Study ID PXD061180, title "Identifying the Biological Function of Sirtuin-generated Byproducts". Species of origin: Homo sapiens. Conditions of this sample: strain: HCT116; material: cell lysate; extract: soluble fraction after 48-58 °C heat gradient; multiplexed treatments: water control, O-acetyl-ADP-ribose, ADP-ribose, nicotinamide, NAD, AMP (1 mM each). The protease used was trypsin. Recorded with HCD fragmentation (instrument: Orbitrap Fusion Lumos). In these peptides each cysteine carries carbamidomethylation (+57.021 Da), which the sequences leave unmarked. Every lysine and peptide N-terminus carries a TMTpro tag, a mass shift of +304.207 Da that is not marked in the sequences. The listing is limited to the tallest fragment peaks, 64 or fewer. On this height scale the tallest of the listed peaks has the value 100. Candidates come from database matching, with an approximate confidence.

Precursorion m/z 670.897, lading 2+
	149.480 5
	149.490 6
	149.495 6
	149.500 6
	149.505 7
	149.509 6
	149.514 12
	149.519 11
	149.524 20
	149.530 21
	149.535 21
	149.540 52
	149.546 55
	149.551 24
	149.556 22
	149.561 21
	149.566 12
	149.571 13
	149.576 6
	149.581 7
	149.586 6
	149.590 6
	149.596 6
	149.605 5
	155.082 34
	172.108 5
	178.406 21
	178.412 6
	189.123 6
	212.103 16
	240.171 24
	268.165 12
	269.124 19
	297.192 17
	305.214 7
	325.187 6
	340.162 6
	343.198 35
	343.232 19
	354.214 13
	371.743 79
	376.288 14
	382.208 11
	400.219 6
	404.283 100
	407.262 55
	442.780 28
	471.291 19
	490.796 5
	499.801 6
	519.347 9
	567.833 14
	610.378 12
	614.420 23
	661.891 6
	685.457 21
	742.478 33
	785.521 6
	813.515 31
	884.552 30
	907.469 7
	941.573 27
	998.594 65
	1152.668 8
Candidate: VPLAGAAGGPGIG
Reliability: confident
Modified residues: only the fixed ones
Elemental formula: C54[13C]7H102N14[15N]2O17
Theoretical neutral mass: 1339.7784 Da
Explained intensity: 39%
Bonds covered: 9 of 12
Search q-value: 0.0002
Source protein: Small nuclear ribonucleoprotein-associated proteins B and B' (SNRPB, P14678)
Protein positions: 95-107
Organism: Homo sapiens
Peptide ends: one end was not made by the enzyme
Order taken from the database: P2-L3, P10-G11, I12-G13
Peak annotations:
	149.480 5 (unassigned)
	149.490 6 (unassigned)
	149.495 6 (unassigned)
	149.500 6 (unassigned)
	149.505 7 (unassigned)
	149.509 6 (unassigned)
	149.514 12 (unassigned)
	149.519 11 (unassigned)
	149.524 20 (unassigned)
	149.530 21 (unassigned)
	149.535 21 (unassigned)
	149.540 52 (unassigned)
	149.546 55 (unassigned)
	149.551 24 (unassigned)
	149.556 22 (unassigned)
	149.561 21 (unassigned)
	149.566 12 (unassigned)
	149.571 13 (unassigned)
	149.576 6 (unassigned)
	149.581 7 (unassigned)
	149.586 6 (unassigned)
	149.590 6 (unassigned)
	149.596 6 (unassigned)
	149.605 5 (unassigned)
	155.082 34 (unassigned)
	172.108 5 (unassigned)
	178.406 21 (unassigned)
	178.412 6 (unassigned)
	189.123 6 (y2+)
	212.103 16 (int(GGP))
	240.171 24 (unassigned)
	268.165 12 (int(PGI))
	269.124 19 (int(GGPG))
	297.192 17 (unassigned)
	305.214 7 (cleaved tag)
	325.187 6 (y4-H2O+)
	340.162 6 (unassigned)
	343.198 35 (y4+)
	343.232 19 (unassigned)
	354.214 13 (unassigned)
	371.743 79 (unassigned)
	376.288 14 (a1+)
	382.208 11 (unassigned)
	400.219 6 (y5+)
	404.283 100 (b1+)
	407.262 55 (unassigned)
	442.780 28 (unassigned)
	471.291 19 (unassigned)
	490.796 5 (unassigned)
	499.801 6 (unassigned)
	519.347 9 (unassigned)
	567.833 14 (unassigned)
	610.378 12 (unassigned)
	614.420 23 (b3+)
	661.891 6 (p-H2O++)
	685.457 21 (b4+)
	742.478 33 (b5+)
	785.521 6 (a6+)
	813.515 31 (b6+)
	884.552 30 (b7+)
	907.469 7 (unassigned)
	941.573 27 (b8+)
	998.594 65 (b9+)
	1152.668 8 (b11+)